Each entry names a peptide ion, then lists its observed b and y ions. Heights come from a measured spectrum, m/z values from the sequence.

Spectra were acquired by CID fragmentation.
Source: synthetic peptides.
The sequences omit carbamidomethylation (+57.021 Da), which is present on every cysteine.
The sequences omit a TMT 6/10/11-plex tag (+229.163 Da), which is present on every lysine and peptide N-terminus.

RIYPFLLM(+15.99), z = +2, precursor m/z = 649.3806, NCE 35
1132.708   150 (b7)
1019.624   220 (b6)
906.540   100 (b5)
799.406   30 (y6)
662.419   140 (b3)
636.343   110 (y5)
566.858   1000 (b7^2+)
510.316   290 (b6^2+)
499.355   30 (b2)
453.774   60 (b5^2+)
392.221   20 (y3)
386.271   30 (b1)
279.137   70 (y2)

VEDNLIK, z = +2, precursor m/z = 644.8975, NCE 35
960.556   240 (y6)
913.519   300 (b6)
831.514   210 (y5)
800.435   260 (b5)
716.487   870 (y4)
687.351   110 (b4)
602.444   120 (y3)
573.308   1000 (b3)
489.360   210 (y2)
458.281   210 (b2)
416.260   20 (y5^2+)
376.276   470 (y1)
358.747   20 (y4^2+)
329.239   140 (b1)

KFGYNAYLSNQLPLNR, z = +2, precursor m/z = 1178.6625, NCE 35
1955.079   20 (b13)
1858.026   980 (b12)
1769.897   1000 (y15)
1744.942   420 (b11)
1622.828   640 (y14)
1616.884   190 (b10)
1565.807   160 (y13)
1502.841   190 (b9)
1415.809   430 (b8)
1402.744   350 (y12)
1302.725   420 (b7)
1288.701   260 (y11)
1217.664   260 (y10)
1139.661   310 (b6)
1091.607   100 (b15^2+)
1068.624   350 (b5)
1054.600   300 (y9)
1034.585   90 (b14^2+)
978.043   30 (b13^2+)
954.581   260 (b4)
941.516   340 (y8)
929.517   260 (b12^2+)
872.975   330 (b11^2+)
854.484   130 (y7)
811.918   10 (y14^2+)
808.945   90 (b10^2+)
791.518   110 (b3)
783.407   20 (y13^2+)
751.924   30 (b9^2+)
740.441   100 (y6)
734.497   200 (b2)
708.408   110 (b8^2+)
644.854   10 (y11^2+)
612.383   130 (y5)
587.428   530 (b1)
499.299   460 (y4)